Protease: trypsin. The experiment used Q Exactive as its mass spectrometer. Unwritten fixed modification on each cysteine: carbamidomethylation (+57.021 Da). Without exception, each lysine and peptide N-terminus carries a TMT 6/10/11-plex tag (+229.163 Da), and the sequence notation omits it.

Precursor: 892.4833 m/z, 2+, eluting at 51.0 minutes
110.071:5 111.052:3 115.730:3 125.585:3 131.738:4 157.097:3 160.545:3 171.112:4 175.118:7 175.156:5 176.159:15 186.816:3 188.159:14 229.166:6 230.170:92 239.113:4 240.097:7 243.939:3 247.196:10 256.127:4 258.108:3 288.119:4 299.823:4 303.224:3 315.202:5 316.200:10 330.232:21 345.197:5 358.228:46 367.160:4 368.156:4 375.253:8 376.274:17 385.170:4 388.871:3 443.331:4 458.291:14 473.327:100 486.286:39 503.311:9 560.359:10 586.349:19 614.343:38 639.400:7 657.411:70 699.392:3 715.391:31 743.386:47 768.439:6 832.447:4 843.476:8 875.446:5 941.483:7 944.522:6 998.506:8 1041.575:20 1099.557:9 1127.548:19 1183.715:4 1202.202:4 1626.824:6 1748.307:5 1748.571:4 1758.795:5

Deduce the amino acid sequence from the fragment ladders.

With a charge of 2+, the precursor at m/z 892.4833 amounts to 1782.952 Da as a neutral molecule.

Starting from water plus a proton (19.018), the y series reads from the C-terminus:
y1 376.274: +357.256 = K(+229.16)
y2 473.327: +97.053 = P
y3 560.359: +87.032 = S
y4 657.411: +97.052 = P
y? 843.476: +186.065 = a gap (could be W, or A + D, or E + G, in either order)
y? 944.522: +101.046 = T
y? 1041.575: +97.053 = P
Last y ion to whole peptide (MH+): 742.38 = an open gap

The b-ion series, read from the N-terminus, with a start of 1.007 (one proton):
b1 358.228: +357.221 = Q with the terminal +229.16
b2 486.286: +128.058 = Q
b3 614.343: +128.057 = Q
b4 743.386: +129.043 = E
b6 941.483: +198.097 = a gap (could be P + T, in either order)
b7 998.506: +57.023 = G
b8 1127.548: +129.042 = E

Matched to QQQEPTGEPSPK, 1782.952 Da calc.

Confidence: 99%
Peak identities:
m/z 230.170: intact tag
m/z 240.097: int. QE-H2O
m/z 256.127: int. PTG
m/z 258.108: int. QE
m/z 288.119: int. TGE
m/z 330.232: a1
m/z 358.228: b1
m/z 376.274: y1
m/z 385.170: int. EPTG
m/z 458.291: a2
m/z 473.327: y2
m/z 486.286: b2
m/z 560.359: y3
m/z 586.349: a3
m/z 614.343: b3
m/z 639.400: y4-H2O
m/z 657.411: y4
m/z 715.391: a4
m/z 743.386: b4
m/z 768.439: y5-H2O
m/z 843.476: y6
m/z 941.483: b6
m/z 944.522: y7
m/z 998.506: b7
m/z 1041.575: y8
m/z 1099.557: a8
m/z 1127.548: b8